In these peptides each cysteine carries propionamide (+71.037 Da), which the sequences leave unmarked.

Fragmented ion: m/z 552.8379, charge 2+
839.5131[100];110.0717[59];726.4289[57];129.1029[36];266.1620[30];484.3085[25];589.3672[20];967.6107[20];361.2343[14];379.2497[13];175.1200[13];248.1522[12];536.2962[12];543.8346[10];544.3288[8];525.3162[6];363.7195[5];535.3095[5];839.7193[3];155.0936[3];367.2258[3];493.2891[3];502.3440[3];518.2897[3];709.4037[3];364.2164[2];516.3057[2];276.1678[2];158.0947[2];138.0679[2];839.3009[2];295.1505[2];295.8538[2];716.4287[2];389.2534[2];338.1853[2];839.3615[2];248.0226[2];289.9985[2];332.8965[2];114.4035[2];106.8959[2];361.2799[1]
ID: HKIHSIITR
ID confidence: firm, 99%
Chemical formula: C49H85N17O12
Precursor error: +4.4 ppm
Intensity explained: 81%
Bond coverage: 8 of 8
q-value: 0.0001
From protein: GTPase Era (era, A0A1M6A856)
Position in protein: 45-53
Precursor neutral mass: 1103.661 Da
Assignments:
m/z 110.0717: immonium H
m/z 158.0947: y1-NH3
m/z 175.1200: y1
m/z 248.1522: b2-H2O
m/z 266.1620: b2
m/z 276.1678: y2
m/z 338.1853: int(IHS)
m/z 361.2343: b3-H2O
m/z 363.7195: y6^2+
m/z 379.2497: b3
m/z 389.2534: y3
m/z 484.3085: y8^2+
m/z 502.3440: y4
m/z 516.3057: b4
m/z 543.8346: precursor-H2O^2+
m/z 544.3288: precursor-NH3^2+
m/z 589.3672: y5
m/z 709.4037: y6-NH3
m/z 716.4287: b6
m/z 726.4289: y6
m/z 839.5131: y7
m/z 967.6107: y8

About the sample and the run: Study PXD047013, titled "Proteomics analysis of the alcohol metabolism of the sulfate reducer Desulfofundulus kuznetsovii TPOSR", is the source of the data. The sample material stems from Desulfofundulus sp. TPOSR. Sample details: strain: TPOSR (DSM 110707); genome: GCF_011393055.1; material: cells; treatment: lactate (20 mM) as electron donor; time: mid-exponential phase. The digest was prepared with trypsin. Instrument used: Orbitrap Exploris 480. Fragmentation used: HCD.